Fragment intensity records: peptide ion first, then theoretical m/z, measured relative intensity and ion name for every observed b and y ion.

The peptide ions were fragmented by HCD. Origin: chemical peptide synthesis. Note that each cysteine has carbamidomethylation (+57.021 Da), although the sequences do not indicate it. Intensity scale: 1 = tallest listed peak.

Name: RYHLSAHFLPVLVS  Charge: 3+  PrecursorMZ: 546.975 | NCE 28
(106.0499 0.053) [y1]
(205.1183 0.207) [y2]
(229.1190 0.006) [b3(2+)]
(318.2024 0.005) [y3]
(320.1717 0.005) [b2]
(329.1770 0.007) [b5(2+)]
(433.2250 0.140) [b7(2+)]
(457.2306 0.008) [b3]
(506.7592 0.409) [b8(2+)]
(563.3013 0.859) [b9(2+)]
(570.3147 0.014) [b4]
(611.8276 0.237) [b10(2+)]
(657.3467 0.008) [b5]
(661.3618 1.000) [b11(2+)]
(717.9039 0.322) [b12(2+)]
(728.3839 0.028) [b6]
(767.4380 0.013) [b13(2+)]
(865.4427 0.035) [b7]
(1012.5112 0.038) [b8]
(1125.5952 0.174) [b9]
(1321.7164 0.004) [b11]

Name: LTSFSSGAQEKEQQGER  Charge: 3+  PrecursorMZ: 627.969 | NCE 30
(175.1190 0.027) [y1]
(215.1390 0.190) [b2]
(302.1711 0.008) [b3]
(361.1830 0.029) [y3]
(437.7225 0.013) [y7(2+)]
(489.2416 0.033) [y4]
(502.2438 0.008) [y8(2+)]
(566.2731 0.017) [y9(2+)]
(601.7916 0.029) [y10(2+)]
(617.3002 0.037) [y5]
(630.3024 0.107) [y11(2+)]
(673.8184 0.218) [y12(2+)]
(717.3344 0.513) [y13(2+)]
(746.3428 0.056) [y6]
(790.8686 0.254) [y14(2+)]
(834.3846 1.000) [y15(2+)]
(874.4377 0.048) [y7]
(884.9084 0.334) [y16(2+)]
(1003.4803 0.038) [y8]
(1131.5389 0.026) [y9]
(1202.5760 0.008) [y10]
(1259.5974 0.010) [y11]
(1346.6295 0.011) [y12]
(1433.6615 0.010) [y13]

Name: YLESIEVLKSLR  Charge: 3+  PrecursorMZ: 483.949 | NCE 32
(175.1190 0.123) [y1]
(277.1547 0.181) [b2]
(288.2030 0.031) [y2]
(308.7107 0.026) [y5(2+)]
(358.2449 0.041) [y6(2+)]
(375.2350 0.190) [y3]
(422.7662 0.114) [y7(2+)]
(479.3082 0.177) [y8(2+)]
(503.3300 0.214) [y4]
(522.8242 0.406) [y9(2+)]
(538.3054 0.022) [b9(2+)]
(587.3455 1.000) [y10(2+)]
(616.4141 0.294) [y5]
(643.8876 0.383) [y11(2+)]
(715.4825 0.187) [y6]
(844.5251 0.268) [y7]
(957.6091 0.036) [y8]
(1044.6411 0.053) [y9]

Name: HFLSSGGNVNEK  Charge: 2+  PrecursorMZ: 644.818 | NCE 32
(147.1128 0.126) [y1]
(276.1554 0.081) [y2]
(285.1346 1.000) [b2]
(390.1983 0.207) [y3]
(398.2187 0.108) [b3]
(485.2507 0.037) [b4]
(489.2667 0.118) [y4]
(572.2827 0.034) [b5]
(717.3526 0.182) [y7]
(800.3686 0.158) [b8]
(804.3846 0.122) [y8]
(891.4166 0.278) [y9]
(899.4370 0.072) [b9]
(1004.5007 0.478) [y10]
(1013.4799 0.065) [b10]
(1151.5691 0.202) [y11]

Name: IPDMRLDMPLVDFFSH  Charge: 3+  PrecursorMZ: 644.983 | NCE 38
(156.0768 1.000) [y1]
(211.1441 0.109) [b2]
(243.1088 0.521) [y2]
(269.1264 0.003) [y4(2+)]
(307.1600 0.007) [b5(2+)]
(326.1711 0.013) [b3]
(390.1772 0.131) [y3]
(421.2155 0.029) [b7(2+)]
(457.2115 0.003) [b4]
(481.2425 0.023) [y8(2+)]
(486.7357 0.010) [b8(2+)]
(535.2621 0.036) [b9(2+)]
(537.2456 0.093) [y4]
(591.8041 0.003) [b10(2+)]
(613.3126 0.017) [b5]
(652.2725 0.105) [y5]
(698.8518 0.003) [b12(2+)]
(726.3967 0.003) [b6]
(751.3409 0.076) [y6]
(804.3891 0.013) [y13(2+)]
(841.4236 0.093) [b7]
(861.9025 0.004) [y14(2+)]
(864.4250 0.020) [y7]
(910.4290 0.011) [y15(2+)]
(961.4778 0.020) [y8]
(972.4641 0.061) [b8]
(1069.5168 0.046) [b9]
(1182.6010 0.013) [b10]
(1396.6963 0.005) [b12]

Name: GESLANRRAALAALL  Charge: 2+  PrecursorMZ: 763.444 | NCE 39
(132.1019 0.261) [y1]
(187.0713 0.967) [b2]
(245.1860 0.766) [y2]
(274.1034 0.786) [b3]
(387.1874 0.085) [b4]
(442.7385 0.385) [b8(2+)]
(458.2245 0.063) [b5]
(477.8140 0.029) [y9(2+)]
(478.2570 0.094) [b9(2+)]
(513.7756 0.251) [b10(2+)]
(534.8354 0.087) [y10(2+)]
(570.3176 0.357) [b11(2+)]
(605.8362 0.757) [b12(2+)]
(626.8961 0.125) [y12(2+)]
(641.3547 0.718) [b13(2+)]
(670.4120 1.000) [y13(2+)]
(697.8968 0.253) [b14(2+)]
(728.3686 0.115) [b7]
(734.9333 0.036) [y14(2+)]
(798.5196 0.184) [y8]
(1026.5439 0.056) [b10]
(1139.7008 0.061) [y11]

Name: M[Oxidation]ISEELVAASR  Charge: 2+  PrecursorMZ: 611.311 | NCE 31
(175.1190 0.069) [y1]
(261.1267 0.219) [b2]
(262.1510 0.028) [y2]
(333.1881 0.054) [y3]
(348.1588 0.073) [b3]
(404.2252 0.184) [y4]
(477.2014 0.010) [b4]
(503.2936 0.163) [y5]
(606.2440 0.025) [b5]
(616.3777 0.184) [y6]
(719.3280 0.009) [b6]
(745.4203 0.182) [y7]
(874.4629 0.230) [y8]
(961.4949 1.000) [y9]
(1074.5790 0.063) [y10]

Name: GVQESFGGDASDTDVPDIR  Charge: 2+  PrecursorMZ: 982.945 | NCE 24
(175.1190 0.101) [y1]
(285.1557 0.128) [b3]
(288.2030 0.457) [y2]
(414.1983 0.088) [b4]
(500.2827 1.000) [y4]
(599.3511 0.168) [y5]
(648.2988 0.089) [b6]
(904.9003 0.278) [y17(2+)]
(930.4527 0.097) [y8]
(948.4058 0.095) [b10]
(1017.4847 0.163) [y9]
(1088.5219 0.126) [y10]
(1203.5488 0.150) [y11]
(1260.5702 0.219) [y12]
(1317.5917 0.620) [y13]
(1464.6602 0.268) [y14]
(1465.6078 0.321) [b15]
(1551.6921 0.232) [y15]

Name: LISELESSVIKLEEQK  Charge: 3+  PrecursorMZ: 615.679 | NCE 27
(147.1128 0.014) [y1]
(227.1754 0.142) [b2]
(275.1714 0.022) [y2]
(314.2074 0.013) [b3]
(404.2140 0.009) [y3]
(443.2500 0.010) [b4]
(533.2566 0.013) [y4]
(580.8297 0.019) [y10(2+)]
(645.3510 0.046) [y11(2+)]
(646.3406 0.026) [y5]
(701.8930 0.111) [y12(2+)]
(766.4143 0.056) [y13(2+)]
(774.4356 0.023) [y6]
(809.9304 1.000) [y14(2+)]
(866.4724 0.076) [y15(2+)]
(887.5197 0.021) [y7]
(986.5881 0.006) [y8]
(1073.6201 0.011) [y9]
(1160.6521 0.017) [y10]
(1289.6947 0.010) [y11]
(1402.7788 0.004) [y12]

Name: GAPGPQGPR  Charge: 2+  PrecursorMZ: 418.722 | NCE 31
(129.0659 0.026) [b2]
(175.1190 0.049) [y1]
(272.1717 0.060) [y2]
(277.6559 0.324) [y5(2+)]
(329.1932 0.179) [y3]
(354.6930 1.000) [y7(2+)]
(457.2518 0.074) [y4]
(554.3045 0.265) [y5]
(611.3260 0.633) [y6]
(708.3787 0.179) [y7]